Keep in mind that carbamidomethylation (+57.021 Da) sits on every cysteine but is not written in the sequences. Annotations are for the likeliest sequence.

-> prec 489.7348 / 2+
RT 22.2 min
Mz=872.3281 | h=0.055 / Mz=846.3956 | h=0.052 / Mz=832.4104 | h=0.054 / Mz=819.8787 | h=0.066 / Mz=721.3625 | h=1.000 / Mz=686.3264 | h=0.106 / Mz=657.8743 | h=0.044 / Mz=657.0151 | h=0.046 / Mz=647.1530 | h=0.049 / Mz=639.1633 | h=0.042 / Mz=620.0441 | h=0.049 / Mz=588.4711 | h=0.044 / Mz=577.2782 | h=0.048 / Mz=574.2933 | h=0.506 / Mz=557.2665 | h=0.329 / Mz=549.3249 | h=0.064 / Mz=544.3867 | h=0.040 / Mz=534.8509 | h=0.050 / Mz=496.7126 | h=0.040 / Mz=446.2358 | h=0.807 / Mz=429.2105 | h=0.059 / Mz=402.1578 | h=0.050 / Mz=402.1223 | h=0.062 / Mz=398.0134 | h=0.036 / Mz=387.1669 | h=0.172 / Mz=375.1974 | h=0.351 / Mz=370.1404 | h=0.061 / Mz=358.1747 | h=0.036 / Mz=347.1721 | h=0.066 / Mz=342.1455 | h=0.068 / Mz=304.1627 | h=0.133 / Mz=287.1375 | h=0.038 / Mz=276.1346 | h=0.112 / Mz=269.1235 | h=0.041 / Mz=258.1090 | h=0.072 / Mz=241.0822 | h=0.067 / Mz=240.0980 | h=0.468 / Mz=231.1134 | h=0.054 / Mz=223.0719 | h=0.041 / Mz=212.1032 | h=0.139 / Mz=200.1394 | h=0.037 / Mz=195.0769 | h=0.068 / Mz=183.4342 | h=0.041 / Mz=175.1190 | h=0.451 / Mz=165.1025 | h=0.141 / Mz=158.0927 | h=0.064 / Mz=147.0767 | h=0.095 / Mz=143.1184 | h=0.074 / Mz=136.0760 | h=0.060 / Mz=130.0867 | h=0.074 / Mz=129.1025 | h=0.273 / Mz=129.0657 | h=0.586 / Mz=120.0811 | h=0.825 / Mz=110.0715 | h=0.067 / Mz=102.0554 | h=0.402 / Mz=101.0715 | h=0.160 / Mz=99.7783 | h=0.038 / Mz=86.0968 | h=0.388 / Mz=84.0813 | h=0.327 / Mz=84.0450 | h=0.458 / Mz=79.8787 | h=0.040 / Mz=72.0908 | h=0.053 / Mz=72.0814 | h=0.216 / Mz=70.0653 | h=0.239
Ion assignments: y1 at 175.12, y2 at 304.16, y3 at 375.20, y4 at 446.24, y5 at 574.29, y6 at 721.36, b2 at 258.11, y1-NH3 at 158.09, y2-NH3 at 287.14, y3-NH3 at 358.17, y4-NH3 at 429.21, y5-NH3 at 557.27, b2-H2O at 240.10, b2-NH3 at 241.08, b3-H2O at 387.17, a1 at 102.06, internal QF at 276.13, internal FQA at 347.17, Imm-E-H2O at 84.05, Imm-Q at 101.07, Imm-F at 120.08
Peptide matches:
1) EQFQAAER: 0.99
Modifications: none
Chemical formula: C41H63N13O15
Calculated monoisotopic mass: 977.4567 Da
Cleavages seen: 6 of 7
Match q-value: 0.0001
Neutral mass: 977.455 Da

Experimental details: In terms of species, the sample is from Schistosoma mansoni. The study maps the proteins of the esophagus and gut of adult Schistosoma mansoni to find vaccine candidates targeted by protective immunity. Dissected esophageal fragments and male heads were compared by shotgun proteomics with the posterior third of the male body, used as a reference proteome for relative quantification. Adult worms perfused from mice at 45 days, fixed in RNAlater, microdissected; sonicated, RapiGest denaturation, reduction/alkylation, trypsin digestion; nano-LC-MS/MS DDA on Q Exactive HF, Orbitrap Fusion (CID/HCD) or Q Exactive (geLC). Recorded for this sample: material: esophageal fragment; time: adult, 45 days after mouse infection. Peptides were generated by digestion with trypsin.